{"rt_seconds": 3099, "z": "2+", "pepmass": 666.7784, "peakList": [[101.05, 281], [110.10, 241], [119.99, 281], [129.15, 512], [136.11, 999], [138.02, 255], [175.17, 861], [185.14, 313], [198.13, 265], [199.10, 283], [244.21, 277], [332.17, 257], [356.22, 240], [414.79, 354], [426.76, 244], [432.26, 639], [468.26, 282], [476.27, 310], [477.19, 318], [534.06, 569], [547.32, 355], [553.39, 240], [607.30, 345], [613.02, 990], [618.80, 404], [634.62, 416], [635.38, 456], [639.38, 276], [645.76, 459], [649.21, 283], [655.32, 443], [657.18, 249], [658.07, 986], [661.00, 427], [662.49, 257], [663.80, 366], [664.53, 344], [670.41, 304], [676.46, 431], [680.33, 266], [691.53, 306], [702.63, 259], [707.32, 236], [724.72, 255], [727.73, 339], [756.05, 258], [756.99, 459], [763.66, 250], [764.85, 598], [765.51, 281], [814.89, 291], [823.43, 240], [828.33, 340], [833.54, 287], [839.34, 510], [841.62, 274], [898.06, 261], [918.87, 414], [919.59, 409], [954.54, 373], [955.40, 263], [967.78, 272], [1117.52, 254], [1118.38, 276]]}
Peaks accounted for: 136.11 is imm Y, 658.07 is precursor-H2O++, 175.17 is y1, 432.26 is y3, 839.34 is y6, 676.46 is y5, 954.54 is y7, 547.32 is y4, 477.19 is b4-NH3, 476.27 is b4-H2O, 199.10 is b2-NH3, 101.05 is a1, 639.38 is b5-H2O, 198.13 is b2-H2O, 955.40 is y7 isotope, 1117.52 is y8
What it could be:
1. QSYDYEDWAR - very high, 99%
Modified residues: none
Formula: C59H77N15O21
Precursor mass error: +0.3 ppm
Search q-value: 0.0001
Species: Toxoplasma gondii
Measured neutral mass: 1331.542 Da
Stretches of unproven order: Q1-S2, W8-A9

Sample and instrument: Sample: Toxoplasma gondii. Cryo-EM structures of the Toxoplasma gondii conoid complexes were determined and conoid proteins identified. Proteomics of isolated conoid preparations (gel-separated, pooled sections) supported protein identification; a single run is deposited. Enzyme: trypsin. Spectra were acquired on Orbitrap Eclipse. The fragment scans are low resolution (about ±0.5 m/z).